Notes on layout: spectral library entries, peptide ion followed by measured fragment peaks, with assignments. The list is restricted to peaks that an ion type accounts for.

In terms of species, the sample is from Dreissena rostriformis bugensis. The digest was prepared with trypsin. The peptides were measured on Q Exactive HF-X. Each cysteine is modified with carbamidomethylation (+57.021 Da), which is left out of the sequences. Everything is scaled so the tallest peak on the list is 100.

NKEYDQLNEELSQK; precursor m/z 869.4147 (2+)
129.102	100	y_1-H2O+
130.086	15	y_1-NH3+
136.076	16	imm(Y)
147.113	29	y_1+
226.119	50	b_2-NH3+
243.146	47	b_2+
257.160	14	y_2-H2O+
258.145	25	y_2-NH3+
275.171	15	y_2+
354.176	29	b_3-H2O+
362.202	52	y_3+
372.188	54	b_3+
475.287	25	y_4+
535.251	15	b_4+
604.332	20	y_5+
650.278	19	b_5+
847.412	37	y_7+
860.909	19	parent-NH3++
960.501	28	y_8+
1071.531	16	y_9-NH3+
1088.560	23	y_9+
1203.586	32	y_10+
1366.642	39	y_11+
1495.704	31	y_12+
Estimated confidence: high

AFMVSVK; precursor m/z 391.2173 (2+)
104.053	6	imm(M)
120.081	100	imm(F)
129.102	19	y_1-H2O+
130.086	10	y_1-NH3+
147.113	25	y_1+
159.113	6	internal VS-CO
187.108	6	internal VS
191.118	59	a_2+
203.120	14	internal MV-CO
219.113	10	b_2+
231.116	10	internal MV
246.181	12	y_2+
300.138	14	internal MVS-H2O
318.149	11	internal MVS
333.213	23	y_3+
432.282	16	y_4+
563.322	35	y_5+
710.389	6	y_6+
Estimated confidence: high

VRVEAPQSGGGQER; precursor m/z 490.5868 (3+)
101.071	5	imm(Q)
102.055	7	imm(E)
120.081	5	b_2-NH3++
175.119	20	y_1+
186.088	5	internal GQ
226.119	16	internal PQ
273.118	5	internal QSG
449.705	7	y_9-NH3++
484.288	31	b_4+
527.331	17	a_5+
546.262	22	y_5+
555.324	100	b_5+
690.315	49	y_7+
780.436	9	b_7+
801.351	12	y_8-NH3+
818.374	6	y_8+
Estimated confidence: high